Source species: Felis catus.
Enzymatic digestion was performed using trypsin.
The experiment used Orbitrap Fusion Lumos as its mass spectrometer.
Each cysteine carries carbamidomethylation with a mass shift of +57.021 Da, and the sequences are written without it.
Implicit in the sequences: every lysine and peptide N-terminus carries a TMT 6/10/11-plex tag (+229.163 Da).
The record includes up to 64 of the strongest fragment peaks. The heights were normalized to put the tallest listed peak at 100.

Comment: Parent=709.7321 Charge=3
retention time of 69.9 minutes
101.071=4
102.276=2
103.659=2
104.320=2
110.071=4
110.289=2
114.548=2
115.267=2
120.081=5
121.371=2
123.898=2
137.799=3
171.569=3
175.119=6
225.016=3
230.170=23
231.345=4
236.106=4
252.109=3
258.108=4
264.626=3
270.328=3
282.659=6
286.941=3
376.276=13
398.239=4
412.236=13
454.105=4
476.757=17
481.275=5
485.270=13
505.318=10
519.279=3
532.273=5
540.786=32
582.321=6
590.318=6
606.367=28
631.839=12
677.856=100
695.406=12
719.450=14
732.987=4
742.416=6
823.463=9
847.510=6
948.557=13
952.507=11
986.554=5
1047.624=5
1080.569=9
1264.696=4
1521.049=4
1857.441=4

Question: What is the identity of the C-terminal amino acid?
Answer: The residue is lysine (K).

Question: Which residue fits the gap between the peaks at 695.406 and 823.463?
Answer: A gap of 128.057 fits glutamine (Q), residue mass 128.059.

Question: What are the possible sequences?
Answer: NHTLQEQVTQLTEK 0.99

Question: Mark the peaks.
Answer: 101.07 = imm. Q, 110.07 = imm. H, 230.17 = intact tag, 258.11 = internal QE, 282.66 = b3-H2O++, 376.28 = y1+, 412.24 = b5++, 476.76 = b6++, 481.28 = b2+, 505.32 = y2+, 532.27 = b7-NH3++, 540.79 = b7++, 582.32 = b3+, 590.32 = b8++, 606.37 = y3+, 631.84 = b9-H2O++, 695.41 = b4+, 719.45 = y4+, 823.46 = b5+, 847.51 = y5+, 948.56 = y6+, 952.51 = b6+, 1047.62 = y7+, 1080.57 = b7+

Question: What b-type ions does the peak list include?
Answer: b2, b3, b4, b5, b6, b7 and b8.

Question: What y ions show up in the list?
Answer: y1, y2, y3, y4, y5, y6 and y7.